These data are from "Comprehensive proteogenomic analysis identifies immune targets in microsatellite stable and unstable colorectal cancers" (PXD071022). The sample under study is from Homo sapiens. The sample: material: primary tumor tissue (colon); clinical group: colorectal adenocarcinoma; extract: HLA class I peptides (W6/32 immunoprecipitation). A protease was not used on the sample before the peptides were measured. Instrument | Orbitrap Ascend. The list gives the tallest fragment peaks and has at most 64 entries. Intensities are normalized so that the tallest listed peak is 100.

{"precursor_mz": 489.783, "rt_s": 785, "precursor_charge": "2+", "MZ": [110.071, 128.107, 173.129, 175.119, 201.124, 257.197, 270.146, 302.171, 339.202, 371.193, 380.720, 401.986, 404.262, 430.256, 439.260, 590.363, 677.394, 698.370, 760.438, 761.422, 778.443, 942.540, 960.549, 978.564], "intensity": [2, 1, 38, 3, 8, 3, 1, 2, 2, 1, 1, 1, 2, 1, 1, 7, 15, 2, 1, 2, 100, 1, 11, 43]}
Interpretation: TVTSVSTKR
Confidence: 0.99
Modifications: none | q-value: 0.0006 | Source protein: Zinc transporter ZIP10 (SLC39A10, Q9ULF5) | Location: 141-149 | Taxon: Homo sapiens
Assignments: {"778.44": "y7", "978.56": "p", "173.13": "a2", "677.39": "y6", "201.12": "b2", "590.36": "y5", "175.12": "y1", "302.17": "b3", "761.42": "y7-NH3", "339.20": "y6 2+", "404.26": "y3", "439.26": "y8 2+", "430.26": "y8-H2O 2+", "380.72": "y7-H2O 2+", "760.44": "y7-H2O", "371.19": "b4-H2O"}